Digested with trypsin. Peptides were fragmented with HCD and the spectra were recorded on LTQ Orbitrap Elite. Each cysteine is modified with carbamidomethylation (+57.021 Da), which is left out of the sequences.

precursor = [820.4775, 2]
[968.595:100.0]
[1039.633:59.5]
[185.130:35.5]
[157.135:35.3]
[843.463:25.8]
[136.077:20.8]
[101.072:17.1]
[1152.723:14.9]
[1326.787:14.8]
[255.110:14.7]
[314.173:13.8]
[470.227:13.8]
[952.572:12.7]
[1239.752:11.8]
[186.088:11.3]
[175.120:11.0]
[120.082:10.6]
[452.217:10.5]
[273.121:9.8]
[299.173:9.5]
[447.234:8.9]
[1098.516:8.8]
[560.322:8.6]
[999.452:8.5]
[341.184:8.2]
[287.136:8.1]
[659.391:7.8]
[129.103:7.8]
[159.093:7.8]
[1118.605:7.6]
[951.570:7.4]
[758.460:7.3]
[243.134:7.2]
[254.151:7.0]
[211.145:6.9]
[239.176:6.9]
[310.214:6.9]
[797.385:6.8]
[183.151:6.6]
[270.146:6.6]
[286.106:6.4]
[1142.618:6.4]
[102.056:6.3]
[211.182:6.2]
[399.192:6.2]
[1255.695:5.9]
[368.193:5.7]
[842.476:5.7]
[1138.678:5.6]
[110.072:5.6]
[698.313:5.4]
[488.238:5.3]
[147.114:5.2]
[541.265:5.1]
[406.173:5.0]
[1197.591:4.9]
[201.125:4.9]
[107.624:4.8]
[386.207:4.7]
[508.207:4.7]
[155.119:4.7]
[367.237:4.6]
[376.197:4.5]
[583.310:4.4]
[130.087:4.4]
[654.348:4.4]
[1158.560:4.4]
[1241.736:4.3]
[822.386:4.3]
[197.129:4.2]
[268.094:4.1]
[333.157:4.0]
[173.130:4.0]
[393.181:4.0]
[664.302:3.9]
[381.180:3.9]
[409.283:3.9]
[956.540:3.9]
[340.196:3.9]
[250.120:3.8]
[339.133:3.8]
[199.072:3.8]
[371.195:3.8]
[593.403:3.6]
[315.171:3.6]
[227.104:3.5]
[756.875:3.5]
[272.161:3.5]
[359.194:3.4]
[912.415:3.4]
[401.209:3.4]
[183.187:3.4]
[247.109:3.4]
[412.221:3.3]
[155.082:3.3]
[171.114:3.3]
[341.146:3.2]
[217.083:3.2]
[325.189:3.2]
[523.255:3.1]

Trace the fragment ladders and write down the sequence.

The precursor at m/z 820.4775, charge 2+, has a neutral mass of 1638.940 Da.

y series from the C-terminal end, starting value H2O + H+ (19.018):
y1 175.120: +156.102 = R
y3 376.197: +201.077 = a gap that could be N + S
y4 447.234: +71.037 = A
y5 560.322: +113.088 = L/I
y6 659.391: +99.069 = V
y7 758.460: +99.069 = V
y9 968.595: +210.135 = a gap that could be L/I + P
y10 1039.633: +71.038 = A
y11 1152.723: +113.090 = L/I
y12 1239.752: +87.029 = S
y13 1326.787: +87.035 = S
Subtract the last y ion from the whole peptide (MH+): 313.16 = a gap that this step does not resolve

The b series goes from the N-terminus, and its starting value is a proton (1.007):
b2 185.130: +184.123 = a gap that could be A + L/I
b3 314.173: +129.043 = E
b4 401.209: +87.036 = S
b5 488.238: +87.029 = S

Together the steps give [184.123]ESSLA[210.135]VVLA[201.077]R, with each open stretch written as its mass. Leu and Ile weigh the same, so both are written L.

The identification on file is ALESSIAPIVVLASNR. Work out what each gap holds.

Gap 184.123 -> AL (184.121)
Gap 210.135 -> PI (210.137)
Gap 201.077 -> SN (201.075)
The whole peptide comes to 1638.930 Da, against 1638.940 measured.

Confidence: near certain
What each peak is:
m/z 102.056: imm E
m/z 157.135: a2
m/z 173.130: SI-CO internal
m/z 175.120: y1
m/z 183.151: PI-CO internal
m/z 185.130: b2
m/z 199.072: ES-H2O internal
m/z 201.125: SI internal
m/z 211.145: PI internal
m/z 217.083: ES internal
m/z 243.134: LE internal
m/z 254.151: SIA-H2O internal
m/z 255.110: ASN-H2O internal
m/z 272.161: SIA internal
m/z 273.121: ASN internal
m/z 310.214: PIV internal
m/z 314.173: b3
m/z 359.194: SSIA internal
m/z 376.197: y3
m/z 386.207: LASN internal
m/z 401.209: b4
m/z 409.283: PIVV internal
m/z 447.234: y4
m/z 470.227: b5-H2O
m/z 488.238: b5
m/z 560.322: y5
m/z 583.310: b6-H2O
m/z 593.403: PIVVLA internal
m/z 654.348: b7-H2O
m/z 659.391: y6
m/z 758.460: y7
m/z 951.570: y9-NH3
m/z 968.595: y9
m/z 1039.633: y10
m/z 1152.723: y11
m/z 1239.752: y12
m/z 1326.787: y13